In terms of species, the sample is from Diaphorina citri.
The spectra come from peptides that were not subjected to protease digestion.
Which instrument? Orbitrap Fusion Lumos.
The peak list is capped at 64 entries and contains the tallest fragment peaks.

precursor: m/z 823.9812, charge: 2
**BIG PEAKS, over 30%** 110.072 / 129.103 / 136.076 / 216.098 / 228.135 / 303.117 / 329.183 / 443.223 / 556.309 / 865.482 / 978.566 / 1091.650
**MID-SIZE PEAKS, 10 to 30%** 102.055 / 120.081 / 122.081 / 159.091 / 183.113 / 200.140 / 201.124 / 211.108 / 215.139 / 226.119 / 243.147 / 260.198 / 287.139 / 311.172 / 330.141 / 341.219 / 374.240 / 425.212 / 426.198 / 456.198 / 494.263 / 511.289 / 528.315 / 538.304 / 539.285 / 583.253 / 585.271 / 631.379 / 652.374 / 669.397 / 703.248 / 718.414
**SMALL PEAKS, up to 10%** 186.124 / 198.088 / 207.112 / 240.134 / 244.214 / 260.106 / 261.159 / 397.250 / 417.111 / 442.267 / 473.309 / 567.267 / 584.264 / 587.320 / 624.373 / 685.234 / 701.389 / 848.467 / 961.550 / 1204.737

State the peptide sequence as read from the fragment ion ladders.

Taking the precursor at m/z 823.9812 with its charge of 2+, we get a neutral mass of 1645.948 Da.

y ions in order from the C-terminus, measured from water plus a proton (19.018):
y2 260.198: +241.180 = a gap that may be K + L/I (this step gives no order)
y3 374.240: +114.042 = N
y4 473.309: +99.069 = V
y6 631.379: +158.070 = a gap that may be A + S, or G + T (this step gives no order)
y7 718.414: +87.035 = S
y8 865.482: +147.068 = F
y9 978.566: +113.084 = L/I
y10 1091.650: +113.084 = L/I
y11 1204.737: +113.087 = L/I
Final y -> MH+: 442.22 = a gap that this step does not resolve

Starting from a proton (1.007), the b series reads from the N-terminus:
b2 228.135: +227.128 = a gap that may be A + R, or L/I + N, or Q + V (this step gives no order)
b3 329.183: +101.048 = T
b4 443.223: +114.040 = N
b5 556.309: +113.086 = L/I
b6 669.397: +113.088 = L/I

What the steps support is <227.128>TNLLLFS<158.070>VN<241.180>; they leave the rest open. Leu and Ile weigh the same, so both are written L.

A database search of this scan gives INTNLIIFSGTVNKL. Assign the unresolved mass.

The gap of 227.128 is IN, calculated 227.127.
The gap of 158.070 is GT, calculated 158.069.
The gap of 241.180 is KL, calculated 241.179.
The whole peptide comes to 1645.940 Da, against 1645.948 measured.

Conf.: firm, 99%
Assignments: 260.198 y2 | 374.240 y3 | 473.309 y4 | 631.379 y6 | 718.414 y7 | 865.482 y8 | 978.566 y9 | 1091.650 y10 | 1204.737 y11 | 228.135 b2 | 329.183 b3 | 443.223 b4 | 556.309 b5 | 669.397 b6 | 701.389 y7-NH3 | 961.550 y9-NH3 | 211.108 b2-NH3 | 311.172 b3-H2O | 425.212 b4-H2O | 426.198 b4-NH3 | 538.304 b5-H2O | 539.285 b5-NH3 | 652.374 b6-NH3 | 200.140 a2 | 528.315 a5 | 183.113 internal TV-H2O | 198.088 internal NT-H2O | 201.124 internal TV | 216.098 internal NT | 243.147 internal NK | 261.159 internal IF | 330.141 internal NTN | 341.219 internal NLI | 442.267 internal TNLI | 120.081 imm F